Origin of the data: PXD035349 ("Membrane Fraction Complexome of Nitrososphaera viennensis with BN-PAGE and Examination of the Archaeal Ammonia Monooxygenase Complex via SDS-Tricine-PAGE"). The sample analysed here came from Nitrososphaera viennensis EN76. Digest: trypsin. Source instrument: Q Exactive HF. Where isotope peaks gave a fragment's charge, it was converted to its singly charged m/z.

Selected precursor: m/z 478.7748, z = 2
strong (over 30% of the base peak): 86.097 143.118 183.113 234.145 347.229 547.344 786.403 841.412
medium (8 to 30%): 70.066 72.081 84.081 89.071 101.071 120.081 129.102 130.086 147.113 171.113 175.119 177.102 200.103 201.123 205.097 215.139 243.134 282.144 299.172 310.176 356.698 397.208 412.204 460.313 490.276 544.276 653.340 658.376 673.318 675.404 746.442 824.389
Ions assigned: 147.11 y1 +K, 234.15 y2 +S, 347.23 y3 +L, 460.31 y4 +I, 547.34 y5 +S, 675.40 y6 +Q, 746.44 y7 +A, 282.14 b3 +[-17.0265]-QVA, 129.10 y1-H2O, 130.09 y1-NH3, 658.38 y6-NH3, 183.11 a2, 143.12 int VA-CO, 171.11 int VA, 200.10 int AQ, 201.12 int SI, 299.17 int VAQ, 72.08 V immonium, 84.08 K-NH3 immonium, 86.10 L/I immonium, 101.07 Q immonium
Candidates, best first:
1) [-17.0265]-QVAQSILSK	0.99
Precursor error: +1.3 ppm; Share of listed intensity explained: 66%; Backbone bonds with an ion: 7 of 8; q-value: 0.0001; Protein's organism: Nitrososphaera viennensis; Precursor neutral mass: 955.535 Da